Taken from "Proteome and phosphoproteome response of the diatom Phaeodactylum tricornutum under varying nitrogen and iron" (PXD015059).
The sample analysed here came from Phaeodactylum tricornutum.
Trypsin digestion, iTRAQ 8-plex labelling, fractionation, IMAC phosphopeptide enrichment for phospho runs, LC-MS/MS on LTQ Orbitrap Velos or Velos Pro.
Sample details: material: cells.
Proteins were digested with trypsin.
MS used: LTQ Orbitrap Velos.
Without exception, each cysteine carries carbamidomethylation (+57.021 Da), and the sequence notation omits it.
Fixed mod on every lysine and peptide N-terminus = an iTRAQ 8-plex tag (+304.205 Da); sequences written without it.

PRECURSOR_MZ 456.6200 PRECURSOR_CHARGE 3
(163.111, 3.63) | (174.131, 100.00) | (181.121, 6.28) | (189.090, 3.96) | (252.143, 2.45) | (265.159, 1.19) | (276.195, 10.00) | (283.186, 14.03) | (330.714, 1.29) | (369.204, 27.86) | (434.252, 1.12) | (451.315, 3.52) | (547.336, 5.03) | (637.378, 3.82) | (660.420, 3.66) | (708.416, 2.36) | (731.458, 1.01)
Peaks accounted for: 451.315 (y1) | 637.378 (y3) | 708.416 (y4) | 434.252 (b1) | 547.336 (b2) | 660.420 (b3) | 731.458 (b4)
Possible identities:
* ELLAGQ(deam)K - 0.80
* none of these - 0.20
Precursor neutral mass: 1366.838 Da